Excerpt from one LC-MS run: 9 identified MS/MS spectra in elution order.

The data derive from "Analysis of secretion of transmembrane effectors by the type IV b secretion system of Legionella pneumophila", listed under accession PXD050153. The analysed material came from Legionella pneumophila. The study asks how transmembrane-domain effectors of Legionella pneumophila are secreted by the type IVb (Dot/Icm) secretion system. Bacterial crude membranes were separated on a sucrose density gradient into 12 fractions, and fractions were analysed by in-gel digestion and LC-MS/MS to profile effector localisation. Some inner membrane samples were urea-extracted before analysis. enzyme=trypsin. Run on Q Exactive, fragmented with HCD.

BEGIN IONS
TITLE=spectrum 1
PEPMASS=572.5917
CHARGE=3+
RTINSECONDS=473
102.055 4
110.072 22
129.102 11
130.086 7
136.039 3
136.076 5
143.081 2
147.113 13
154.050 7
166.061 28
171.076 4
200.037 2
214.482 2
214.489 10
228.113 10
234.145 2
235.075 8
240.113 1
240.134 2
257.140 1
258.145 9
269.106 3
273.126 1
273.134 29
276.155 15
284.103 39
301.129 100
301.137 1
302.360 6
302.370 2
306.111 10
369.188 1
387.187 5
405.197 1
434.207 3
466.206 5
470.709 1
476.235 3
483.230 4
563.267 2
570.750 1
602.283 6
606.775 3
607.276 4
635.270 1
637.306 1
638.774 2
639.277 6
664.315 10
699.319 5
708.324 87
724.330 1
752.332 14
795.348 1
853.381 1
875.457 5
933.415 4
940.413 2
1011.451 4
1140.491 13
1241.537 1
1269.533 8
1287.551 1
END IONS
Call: YHPDRNPGDTSAEEK, 99%
Modifications: none
Precursor error: -0.8 ppm
Taxon: Legionella pneumophila
Annotated peaks:
m/z 102.055: immonium E
m/z 110.072: immonium H
m/z 129.102: y1-H2O+
m/z 130.086: y1-NH3+
m/z 136.076: immonium Y
m/z 147.113: y1+
m/z 258.145: y2-H2O+
m/z 273.134: a2+
m/z 276.155: y2+
m/z 301.129: b2+
m/z 369.188: int(PDR)
m/z 387.187: y3-H2O+
m/z 405.197: y3+
m/z 476.235: y4+
m/z 483.230: int(PDRN)
m/z 563.267: y5+
m/z 602.283: y11++
m/z 637.306: int(PDRNPG)
m/z 664.315: y6+
m/z 699.319: y13-H2O++
m/z 708.324: y13++
m/z 933.415: y9+

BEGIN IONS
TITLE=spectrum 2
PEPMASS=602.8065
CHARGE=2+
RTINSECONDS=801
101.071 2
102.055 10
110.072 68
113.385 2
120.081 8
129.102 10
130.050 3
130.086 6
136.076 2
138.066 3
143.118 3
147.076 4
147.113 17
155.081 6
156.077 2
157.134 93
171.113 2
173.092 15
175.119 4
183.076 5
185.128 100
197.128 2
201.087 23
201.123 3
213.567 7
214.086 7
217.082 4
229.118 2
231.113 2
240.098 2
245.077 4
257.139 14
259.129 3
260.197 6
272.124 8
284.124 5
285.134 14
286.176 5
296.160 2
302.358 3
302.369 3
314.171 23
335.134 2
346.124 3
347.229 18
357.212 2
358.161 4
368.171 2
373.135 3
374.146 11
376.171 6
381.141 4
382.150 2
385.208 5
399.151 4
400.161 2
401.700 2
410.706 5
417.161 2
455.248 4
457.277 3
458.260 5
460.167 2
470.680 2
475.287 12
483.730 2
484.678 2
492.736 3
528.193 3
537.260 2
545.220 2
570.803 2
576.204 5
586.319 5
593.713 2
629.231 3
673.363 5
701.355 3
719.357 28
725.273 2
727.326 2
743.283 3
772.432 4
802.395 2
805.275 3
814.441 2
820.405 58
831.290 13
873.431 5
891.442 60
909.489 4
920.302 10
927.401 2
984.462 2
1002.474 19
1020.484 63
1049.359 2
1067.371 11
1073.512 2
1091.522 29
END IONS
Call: LAEATDEQSLK, 99%
Modifications: none
Precursor error: +0.1 ppm
Annotated peaks:
m/z 101.071: immonium Q
m/z 102.055: immonium E
m/z 129.102: y1-H2O+
m/z 130.086: y1-NH3+
m/z 147.113: y1+
m/z 155.081: int(AT-H2O)
m/z 157.134: a2+
m/z 173.092: int(AT)
m/z 183.076: int(AE-H2O)
m/z 185.128: b2+
m/z 201.087: int(AE)
m/z 201.123: int(SL)
m/z 217.082: int(TD)
m/z 245.077: int(DE)
m/z 260.197: y2+
m/z 272.124: int(AEA)
m/z 286.176: a3+
m/z 296.160: b3-H2O+
m/z 314.171: b3+
m/z 346.124: int(TDE)
m/z 347.229: y3+
m/z 357.212: a4+
m/z 373.135: int(DEQ)
m/z 385.208: b4+
m/z 401.700: y7-H2O++
m/z 410.706: y7++
m/z 417.161: int(EATD)
m/z 457.277: y4-H2O+
m/z 458.260: y4-NH3+
m/z 460.167: int(DEQS)
m/z 475.287: y4+
m/z 537.260: y10-H2O++
m/z 586.319: y5-H2O+
m/z 719.357: y6+
m/z 802.395: y7-H2O+
m/z 820.405: y7+
m/z 873.431: y8-H2O+
m/z 891.442: y8+
m/z 927.401: b9-H2O+
m/z 1002.474: y9-H2O+
m/z 1020.484: y9+
m/z 1073.512: y10-H2O+
m/z 1091.522: y10+

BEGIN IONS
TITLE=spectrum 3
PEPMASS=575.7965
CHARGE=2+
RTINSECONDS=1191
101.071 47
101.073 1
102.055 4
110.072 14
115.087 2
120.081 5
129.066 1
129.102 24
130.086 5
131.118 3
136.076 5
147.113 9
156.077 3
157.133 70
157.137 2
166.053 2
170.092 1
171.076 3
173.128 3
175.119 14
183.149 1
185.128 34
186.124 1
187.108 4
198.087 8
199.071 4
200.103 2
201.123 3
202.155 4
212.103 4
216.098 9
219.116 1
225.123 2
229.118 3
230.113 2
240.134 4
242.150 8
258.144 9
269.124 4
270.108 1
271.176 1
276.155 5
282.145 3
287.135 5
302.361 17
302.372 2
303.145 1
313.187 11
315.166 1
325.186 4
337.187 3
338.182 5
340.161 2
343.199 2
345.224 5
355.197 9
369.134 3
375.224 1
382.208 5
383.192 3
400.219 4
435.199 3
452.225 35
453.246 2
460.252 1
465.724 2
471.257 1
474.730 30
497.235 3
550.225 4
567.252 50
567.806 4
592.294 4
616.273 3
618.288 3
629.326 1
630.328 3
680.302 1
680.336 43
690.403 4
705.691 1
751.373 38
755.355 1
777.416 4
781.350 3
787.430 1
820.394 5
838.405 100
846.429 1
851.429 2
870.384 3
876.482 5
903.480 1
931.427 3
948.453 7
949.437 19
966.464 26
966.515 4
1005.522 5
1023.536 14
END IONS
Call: ALQSAIDNYR, 99%
Modifications: none
Precursor error: +0.5 ppm
Annotated peaks:
m/z 101.071: immonium Q
m/z 136.076: immonium Y
m/z 157.133: a2+
m/z 175.119: y1+
m/z 185.128: b2+
m/z 198.087: int(QS-H2O)
m/z 201.123: int(ID-CO)
m/z 216.098: int(QS)
m/z 229.118: int(ID)
m/z 242.150: int(LQ)
m/z 269.124: int(QSA-H2O)
m/z 287.135: int(QSA)
m/z 313.187: b3+
m/z 338.182: y2+
m/z 382.208: b4-H2O+
m/z 383.192: b4-NH3+
m/z 400.219: b4+
m/z 435.199: y3-NH3+
m/z 452.225: y3+
m/z 453.246: b5-H2O+
m/z 471.257: b5+
m/z 474.730: y8-H2O++
m/z 550.225: y4-NH3+
m/z 567.252: y4+
m/z 680.336: y5+
m/z 751.373: y6+
m/z 820.394: y7-H2O+
m/z 838.405: y7+
m/z 948.453: y8-H2O+
m/z 949.437: y8-NH3+
m/z 966.464: y8+
Probable second peptide in the scan: KGFELTTVEK (2+), giving y1+ 147.113, b2+ 186.124, y2+ 276.155, y3+ 375.224, y6+ 690.403, b7+ 777.416, b8+ 876.482, y8+ 966.515, b9+ 1005.522, y9+ 1023.536

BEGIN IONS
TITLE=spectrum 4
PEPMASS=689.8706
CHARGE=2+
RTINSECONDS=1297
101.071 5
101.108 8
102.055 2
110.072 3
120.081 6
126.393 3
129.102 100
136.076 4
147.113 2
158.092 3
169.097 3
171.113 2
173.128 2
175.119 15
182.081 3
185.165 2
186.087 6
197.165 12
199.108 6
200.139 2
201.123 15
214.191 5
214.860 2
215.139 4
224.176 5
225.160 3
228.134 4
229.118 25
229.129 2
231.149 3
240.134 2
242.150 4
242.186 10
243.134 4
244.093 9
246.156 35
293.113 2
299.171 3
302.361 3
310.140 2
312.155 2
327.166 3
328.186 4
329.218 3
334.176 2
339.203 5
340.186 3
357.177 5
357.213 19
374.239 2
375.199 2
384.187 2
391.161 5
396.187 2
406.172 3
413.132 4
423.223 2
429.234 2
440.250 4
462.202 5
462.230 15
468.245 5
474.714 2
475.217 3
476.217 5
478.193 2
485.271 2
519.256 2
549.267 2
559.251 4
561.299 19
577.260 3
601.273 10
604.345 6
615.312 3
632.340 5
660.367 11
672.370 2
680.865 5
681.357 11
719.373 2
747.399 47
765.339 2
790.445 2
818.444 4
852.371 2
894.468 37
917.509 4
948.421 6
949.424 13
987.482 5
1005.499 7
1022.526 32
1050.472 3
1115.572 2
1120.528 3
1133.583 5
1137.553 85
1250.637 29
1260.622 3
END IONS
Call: KIDQFSVVSEAR, 99%
Modifications: none
Precursor error: +1.0 ppm
Taxon: Legionella pneumophila
Annotated peaks:
m/z 101.071: immonium Q
m/z 101.108: a1+
m/z 102.055: immonium E
m/z 120.081: immonium F
m/z 158.092: y1-NH3+
m/z 175.119: y1+
m/z 201.123: int(ID-CO)
m/z 214.191: a2+
m/z 224.176: b2-H2O+
m/z 225.160: b2-NH3+
m/z 229.118: int(ID)
m/z 229.129: y2-NH3+
m/z 242.186: b2+
m/z 244.093: int(DQ)
m/z 246.156: y2+
m/z 329.218: a3+
m/z 334.176: int(FSV)
m/z 339.203: b3-H2O+
m/z 340.186: b3-NH3+
m/z 357.177: int(IDQ)
m/z 357.213: b3+
m/z 375.199: y3+
m/z 391.161: int(DQF)
m/z 462.230: y4+
m/z 468.245: b4-NH3+
m/z 478.193: int(DQFS)
m/z 485.271: b4+
m/z 561.299: y5+
m/z 604.345: a5+
m/z 615.312: b5-NH3+
m/z 632.340: b5+
m/z 660.367: y6+
m/z 680.865: precursor-H2O++
m/z 681.357: precursor-NH3++
m/z 719.373: b6+
m/z 747.399: y7+
m/z 790.445: a7+
m/z 818.444: b7+
m/z 894.468: y8+
m/z 917.509: b8+
m/z 1005.499: y9-NH3+
m/z 1022.526: y9+
m/z 1115.572: b10-H2O+
m/z 1120.528: y10-NH3+
m/z 1133.583: b10+
m/z 1137.553: y10+
m/z 1250.637: y11+

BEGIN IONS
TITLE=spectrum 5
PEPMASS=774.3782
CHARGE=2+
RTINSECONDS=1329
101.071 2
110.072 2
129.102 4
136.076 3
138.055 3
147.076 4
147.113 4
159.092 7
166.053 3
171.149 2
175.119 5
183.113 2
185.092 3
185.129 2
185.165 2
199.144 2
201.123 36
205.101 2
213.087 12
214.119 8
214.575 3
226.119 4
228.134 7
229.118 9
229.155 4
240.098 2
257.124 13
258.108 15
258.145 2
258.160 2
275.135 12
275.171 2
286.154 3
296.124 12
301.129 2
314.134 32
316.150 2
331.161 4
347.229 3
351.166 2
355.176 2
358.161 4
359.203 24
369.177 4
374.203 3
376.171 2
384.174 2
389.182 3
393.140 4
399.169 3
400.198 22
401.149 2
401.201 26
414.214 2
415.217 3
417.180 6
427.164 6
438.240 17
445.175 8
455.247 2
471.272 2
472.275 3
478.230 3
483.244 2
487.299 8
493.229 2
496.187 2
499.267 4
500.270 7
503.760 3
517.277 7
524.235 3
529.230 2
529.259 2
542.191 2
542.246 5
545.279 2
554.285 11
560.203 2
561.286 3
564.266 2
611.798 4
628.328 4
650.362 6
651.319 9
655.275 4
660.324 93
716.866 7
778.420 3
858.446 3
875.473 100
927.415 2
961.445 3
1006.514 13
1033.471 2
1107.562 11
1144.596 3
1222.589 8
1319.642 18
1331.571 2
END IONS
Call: DLPDTMPQYKPSR, 99%
Modifications: none
Precursor error: -2.0 ppm
Taxon: Legionella pneumophila
Annotated peaks:
m/z 101.071: immonium Q
m/z 136.076: immonium Y
m/z 175.119: y1+
m/z 185.092: int(PS)
m/z 201.123: a2+
m/z 213.087: int(PD)
m/z 226.119: int(PQ)
m/z 229.118: b2+
m/z 296.124: int(PDT-H2O)
m/z 314.134: int(PDT)
m/z 359.203: y3+
m/z 389.182: int(PQY)
m/z 438.240: y7++
m/z 445.175: int(PDTM)
m/z 487.299: y4+
m/z 503.760: y8++
m/z 517.277: int(PQYK)
m/z 524.235: b5-H2O+
m/z 542.246: b5+
m/z 545.279: y9-H2O++
m/z 554.285: y9++
m/z 611.798: y10++
m/z 650.362: y5+
m/z 651.319: y11-H2O++
m/z 655.275: b6-H2O+
m/z 660.324: y11++
m/z 716.866: y12++
m/z 778.420: y6+
m/z 858.446: y7-NH3+
m/z 875.473: y7+
m/z 1006.514: y8+
m/z 1107.562: y9+
m/z 1222.589: y10+
m/z 1319.642: y11+

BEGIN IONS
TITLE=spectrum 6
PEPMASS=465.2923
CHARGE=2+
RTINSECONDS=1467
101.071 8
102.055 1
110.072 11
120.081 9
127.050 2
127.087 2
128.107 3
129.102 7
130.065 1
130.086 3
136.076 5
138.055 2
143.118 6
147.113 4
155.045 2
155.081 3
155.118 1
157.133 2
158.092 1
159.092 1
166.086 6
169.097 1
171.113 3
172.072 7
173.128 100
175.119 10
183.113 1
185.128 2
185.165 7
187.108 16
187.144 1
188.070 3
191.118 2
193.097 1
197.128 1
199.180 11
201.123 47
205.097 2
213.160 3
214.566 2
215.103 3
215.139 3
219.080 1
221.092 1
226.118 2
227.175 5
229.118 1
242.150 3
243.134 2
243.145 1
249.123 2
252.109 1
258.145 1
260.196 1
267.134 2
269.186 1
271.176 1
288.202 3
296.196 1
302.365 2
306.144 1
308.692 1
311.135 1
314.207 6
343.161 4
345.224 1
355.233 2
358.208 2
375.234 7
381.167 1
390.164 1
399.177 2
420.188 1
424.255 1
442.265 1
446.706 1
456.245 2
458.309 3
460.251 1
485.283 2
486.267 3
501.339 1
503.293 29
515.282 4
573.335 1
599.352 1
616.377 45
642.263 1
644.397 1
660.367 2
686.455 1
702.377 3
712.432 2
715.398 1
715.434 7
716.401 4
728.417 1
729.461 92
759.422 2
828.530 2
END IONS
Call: TVILQSIR, 99%
Modifications: none
Precursor error: -0.6 ppm
Annotated peaks:
m/z 101.071: immonium Q
m/z 158.092: y1-NH3+
m/z 173.128: a2+
m/z 175.119: y1+
m/z 183.113: b2-H2O+
m/z 185.165: int(VI-CO)
m/z 199.180: int(IL-CO)
m/z 201.123: b2+
m/z 213.160: int(VI)
m/z 227.175: int(IL)
m/z 242.150: int(LQ)
m/z 243.145: y4-H2O++
m/z 271.176: y2-NH3+
m/z 288.202: y2+
m/z 296.196: b3-H2O+
m/z 308.692: y5++
m/z 314.207: b3+
m/z 355.233: int(ILQ)
m/z 358.208: y3-NH3+
m/z 375.234: y3+
m/z 442.265: int(ILQS)
m/z 485.283: y4-H2O+
m/z 486.267: y4-NH3+
m/z 503.293: y4+
m/z 599.352: y5-NH3+
m/z 616.377: y5+
m/z 712.432: y6-NH3+
m/z 729.461: y6+
m/z 828.530: y7+

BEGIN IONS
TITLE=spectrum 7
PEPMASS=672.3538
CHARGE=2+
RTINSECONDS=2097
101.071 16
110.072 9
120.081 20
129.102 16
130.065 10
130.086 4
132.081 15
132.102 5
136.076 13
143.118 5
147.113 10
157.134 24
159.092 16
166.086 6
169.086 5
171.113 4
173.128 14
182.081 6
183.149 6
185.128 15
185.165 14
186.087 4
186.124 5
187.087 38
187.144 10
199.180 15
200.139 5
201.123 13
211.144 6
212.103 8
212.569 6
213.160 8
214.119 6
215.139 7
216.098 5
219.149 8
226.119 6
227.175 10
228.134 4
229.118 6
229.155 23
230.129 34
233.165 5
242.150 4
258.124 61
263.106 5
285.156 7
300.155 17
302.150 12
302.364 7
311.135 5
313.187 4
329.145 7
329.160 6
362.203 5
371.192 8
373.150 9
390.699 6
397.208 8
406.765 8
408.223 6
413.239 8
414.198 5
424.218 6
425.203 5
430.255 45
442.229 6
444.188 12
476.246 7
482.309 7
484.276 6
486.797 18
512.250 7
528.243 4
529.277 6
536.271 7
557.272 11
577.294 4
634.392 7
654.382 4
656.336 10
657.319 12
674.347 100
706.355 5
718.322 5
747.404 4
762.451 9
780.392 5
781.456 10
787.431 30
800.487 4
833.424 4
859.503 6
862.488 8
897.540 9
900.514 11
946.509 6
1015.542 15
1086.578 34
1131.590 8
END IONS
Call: AWADLLPTNTNK, 99%
Modifications: none
Precursor error: +3.7 ppm
Annotated peaks:
m/z 129.102: y1-H2O+
m/z 130.086: y1-NH3+
m/z 147.113: y1+
m/z 159.092: immonium W
m/z 230.129: a2+
m/z 258.124: b2+
m/z 300.155: int(ADL)
m/z 329.160: b3+
m/z 362.203: y3+
m/z 373.150: int(WAD)
m/z 413.239: int(ADLL)
m/z 414.198: int(PTNT)
m/z 444.188: b4+
m/z 476.246: y4+
m/z 528.243: int(PTNTN)
m/z 529.277: a5+
m/z 557.272: b5+
m/z 577.294: y5+
m/z 656.336: y6-H2O+
m/z 657.319: y6-NH3+
m/z 674.347: y6+
m/z 787.431: y7+
m/z 900.514: y8+
m/z 1015.542: y9+
m/z 1086.578: y10+

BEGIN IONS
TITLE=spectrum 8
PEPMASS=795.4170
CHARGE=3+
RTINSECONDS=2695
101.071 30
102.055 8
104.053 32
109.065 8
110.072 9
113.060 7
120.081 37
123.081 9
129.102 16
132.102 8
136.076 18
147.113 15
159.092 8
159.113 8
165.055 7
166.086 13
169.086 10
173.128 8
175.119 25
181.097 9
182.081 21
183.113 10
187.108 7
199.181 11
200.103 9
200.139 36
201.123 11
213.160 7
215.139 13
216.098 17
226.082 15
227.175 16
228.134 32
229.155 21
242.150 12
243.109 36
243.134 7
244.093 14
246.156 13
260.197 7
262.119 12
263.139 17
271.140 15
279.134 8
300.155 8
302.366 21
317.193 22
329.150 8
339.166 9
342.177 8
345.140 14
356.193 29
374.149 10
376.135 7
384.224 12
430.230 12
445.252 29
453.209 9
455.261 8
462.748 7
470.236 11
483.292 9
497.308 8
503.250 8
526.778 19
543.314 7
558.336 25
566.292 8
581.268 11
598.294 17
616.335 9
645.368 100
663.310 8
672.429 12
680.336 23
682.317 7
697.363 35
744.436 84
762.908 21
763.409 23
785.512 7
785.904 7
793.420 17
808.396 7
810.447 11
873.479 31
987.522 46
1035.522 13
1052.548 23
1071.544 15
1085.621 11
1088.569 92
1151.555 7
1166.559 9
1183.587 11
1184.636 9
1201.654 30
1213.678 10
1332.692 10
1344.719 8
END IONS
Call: NLQNQVLNQMITNEVSIQAAR, 99%
Modifications: none
Precursor error: +0.6 ppm
Annotated peaks:
m/z 101.071: immonium Q
m/z 102.055: immonium E
m/z 104.053: immonium M
m/z 159.113: int(VS-CO)
m/z 173.128: int(SI-CO)
m/z 175.119: y1+
m/z 183.113: int(SI-H2O)
m/z 187.108: int(VS)
m/z 200.103: int(QA)
m/z 200.139: a2+
m/z 201.123: int(SI)
m/z 213.160: int(VL)
m/z 215.139: int(IT)
m/z 216.098: int(TN)
m/z 226.082: int(NE-H2O)
m/z 228.134: b2+
m/z 242.150: int(LQ)
m/z 243.109: int(QN)
m/z 244.093: int(NE)
m/z 246.156: y2+
m/z 271.140: int(QAA)
m/z 317.193: y3+
m/z 339.166: b3-NH3+
m/z 342.177: int(NQV)
m/z 345.140: int(TNE)
m/z 356.193: b3+
m/z 374.149: int(NQM)
m/z 384.224: int(IQAA)
m/z 445.252: y4+
m/z 453.209: b4-NH3+
m/z 455.261: int(NQVL)
m/z 470.236: b4+
m/z 558.336: y5+
m/z 581.268: b5-NH3+
m/z 598.294: b5+
m/z 645.368: y6+
m/z 680.336: b6-NH3+
m/z 697.363: b6+
m/z 744.436: y7+
m/z 793.420: b7-NH3+
m/z 810.447: b7+
m/z 873.479: y8+
m/z 987.522: y9+
m/z 1035.522: b9-NH3+
m/z 1052.548: b9+
m/z 1071.544: y10-NH3+
m/z 1088.569: y10+
m/z 1166.559: b10-NH3+
m/z 1183.587: b10+
m/z 1184.636: y11-NH3+
m/z 1201.654: y11+
m/z 1332.692: y12+

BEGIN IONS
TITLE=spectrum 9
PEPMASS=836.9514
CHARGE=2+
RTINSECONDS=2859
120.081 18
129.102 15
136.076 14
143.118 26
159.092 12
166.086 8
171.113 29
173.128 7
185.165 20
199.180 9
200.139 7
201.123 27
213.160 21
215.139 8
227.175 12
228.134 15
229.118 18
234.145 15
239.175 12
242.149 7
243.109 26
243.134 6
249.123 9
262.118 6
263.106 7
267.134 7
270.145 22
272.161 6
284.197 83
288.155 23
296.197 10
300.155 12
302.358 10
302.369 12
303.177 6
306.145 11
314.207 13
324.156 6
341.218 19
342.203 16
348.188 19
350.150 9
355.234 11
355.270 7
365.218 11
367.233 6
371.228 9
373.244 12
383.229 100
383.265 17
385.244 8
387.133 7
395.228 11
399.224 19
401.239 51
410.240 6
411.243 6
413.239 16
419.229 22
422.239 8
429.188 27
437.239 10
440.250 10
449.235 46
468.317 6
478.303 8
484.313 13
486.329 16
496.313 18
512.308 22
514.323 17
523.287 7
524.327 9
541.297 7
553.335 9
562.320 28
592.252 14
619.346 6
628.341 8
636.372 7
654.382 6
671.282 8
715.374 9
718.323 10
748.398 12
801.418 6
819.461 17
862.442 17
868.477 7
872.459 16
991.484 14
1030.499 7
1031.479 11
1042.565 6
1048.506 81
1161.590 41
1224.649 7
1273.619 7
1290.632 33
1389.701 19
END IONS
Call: GIIVELGENWLTNSK, 99%
Modifications: none
Precursor error: +3.0 ppm
Annotated peaks:
m/z 129.102: y1-H2O+
m/z 143.118: a2+
m/z 159.092: immonium W
m/z 171.113: b2+
m/z 234.145: y2+
m/z 284.197: b3+
m/z 300.155: int(ELG)
m/z 342.203: int(IVE)
m/z 348.188: y3+
m/z 355.270: a4+
m/z 383.265: b4+
m/z 399.224: int(VELG)
m/z 449.235: y4+
m/z 484.313: a5+
m/z 512.308: b5+
m/z 562.320: y5+
m/z 748.398: y6+
m/z 862.442: y7+
m/z 991.484: y8+
m/z 1030.499: y9-H2O+
m/z 1031.479: y9-NH3+
m/z 1048.506: y9+
m/z 1161.590: y10+
m/z 1290.632: y11+
m/z 1389.701: y12+